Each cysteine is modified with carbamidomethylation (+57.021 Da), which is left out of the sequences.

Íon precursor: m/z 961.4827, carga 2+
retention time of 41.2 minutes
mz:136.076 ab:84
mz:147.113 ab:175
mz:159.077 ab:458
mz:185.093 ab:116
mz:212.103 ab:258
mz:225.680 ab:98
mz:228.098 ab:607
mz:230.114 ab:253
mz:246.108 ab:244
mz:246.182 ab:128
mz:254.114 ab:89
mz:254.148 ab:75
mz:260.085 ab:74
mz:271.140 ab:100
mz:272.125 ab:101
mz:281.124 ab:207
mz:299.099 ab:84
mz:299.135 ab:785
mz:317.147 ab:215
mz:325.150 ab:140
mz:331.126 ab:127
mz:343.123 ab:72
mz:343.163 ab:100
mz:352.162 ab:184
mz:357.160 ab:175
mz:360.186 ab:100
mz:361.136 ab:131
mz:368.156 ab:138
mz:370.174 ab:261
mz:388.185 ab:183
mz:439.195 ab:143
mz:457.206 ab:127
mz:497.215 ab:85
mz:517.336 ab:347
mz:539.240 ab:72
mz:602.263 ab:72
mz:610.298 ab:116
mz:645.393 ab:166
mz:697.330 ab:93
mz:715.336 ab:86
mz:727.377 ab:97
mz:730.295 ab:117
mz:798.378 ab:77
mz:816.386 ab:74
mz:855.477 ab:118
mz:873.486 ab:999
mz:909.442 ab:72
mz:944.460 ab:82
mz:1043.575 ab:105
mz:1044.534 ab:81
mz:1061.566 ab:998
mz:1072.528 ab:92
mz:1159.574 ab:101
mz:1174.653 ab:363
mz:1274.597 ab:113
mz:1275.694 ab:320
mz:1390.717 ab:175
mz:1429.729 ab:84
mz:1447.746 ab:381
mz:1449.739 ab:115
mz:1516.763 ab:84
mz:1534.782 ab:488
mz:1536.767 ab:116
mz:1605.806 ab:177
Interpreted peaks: y(1)+ +K at 147.11; y(2)+ +V at 246.18; y(5)+ +GTI at 517.34; y(6)+ +Q at 645.39; y(8)+ +PM at 873.49; y(10)+ +TS at 1061.57; y(11)+ +L at 1174.65; y(12)+ +T at 1275.69; y(13)+ +D at 1390.72; y(14)+ +G at 1447.75; y(15)+ +S at 1534.78; y(16)+ +A at 1605.81; b(2)+ +SA at 159.08; b(3)+ +S at 246.11; b(4)+ +A at 317.15; b(5)+ +A at 388.19; y(8)-H2O+ at 855.48; y(10)-NH3+ at 1044.53; y(14)-H2O+ at 1429.73; y(15)-H2O+ at 1516.76; y(19)-NH3++ at 909.44; b(3)-H2O+ at 228.10; b(4)-H2O+ at 299.14; b(5)-H2O+ at 370.17; b(6)-H2O+ at 457.21; b(9)-H2O+ at 730.30; a(5)+ at 360.19; internal SP at 185.09; internal ASA-H2O at 212.10; internal ASA at 230.11; internal ASGD at 331.13; internal PMQ at 357.16; internal SGDT at 361.14
Proposed peptides: {"SASAASGDTLTSPMQGTIVK": "99%"}
Modified residues: none
Chemical formula: C79H136N22O31S
Error: +2.4 ppm
Backbone bonds with an ion: 14 of 19
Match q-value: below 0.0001
Measured neutral mass: 1920.951 Da
Residues whose order the peaks leave open: S1-A2, T11-S12, P13-M14, G16-I18

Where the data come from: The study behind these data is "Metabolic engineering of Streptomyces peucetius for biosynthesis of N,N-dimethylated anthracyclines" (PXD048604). Species: Streptomyces peucetius subsp. caesius. The protease here was trypsin. For these measurements the instrument was Q Exactive HF and fragmentation was done by HCD.